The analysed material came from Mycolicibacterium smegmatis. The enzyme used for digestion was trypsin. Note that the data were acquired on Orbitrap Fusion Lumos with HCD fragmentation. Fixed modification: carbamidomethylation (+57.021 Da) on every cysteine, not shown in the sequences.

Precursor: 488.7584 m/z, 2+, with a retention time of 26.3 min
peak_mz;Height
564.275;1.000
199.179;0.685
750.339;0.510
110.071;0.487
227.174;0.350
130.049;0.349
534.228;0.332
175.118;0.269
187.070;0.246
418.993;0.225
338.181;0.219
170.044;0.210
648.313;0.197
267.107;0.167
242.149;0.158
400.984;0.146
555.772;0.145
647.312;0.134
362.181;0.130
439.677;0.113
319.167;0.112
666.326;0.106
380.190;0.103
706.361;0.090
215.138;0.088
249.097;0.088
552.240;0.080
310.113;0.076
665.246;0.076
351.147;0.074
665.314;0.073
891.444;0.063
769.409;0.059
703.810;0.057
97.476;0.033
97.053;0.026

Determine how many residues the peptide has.
Number of residues: 8.

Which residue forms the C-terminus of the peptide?
Arginine, written R.

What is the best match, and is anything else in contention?
LLADPEYR, 90%

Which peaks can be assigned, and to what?
564.28 is y4 | 199.18 is a2 | 750.34 is y6 | 227.17 is b2 | 175.12 is y1 | 187.07 is int. AD | 338.18 is y2

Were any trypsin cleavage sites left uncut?
No missed cleavages.

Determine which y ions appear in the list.
y1, y2, y4 and y6.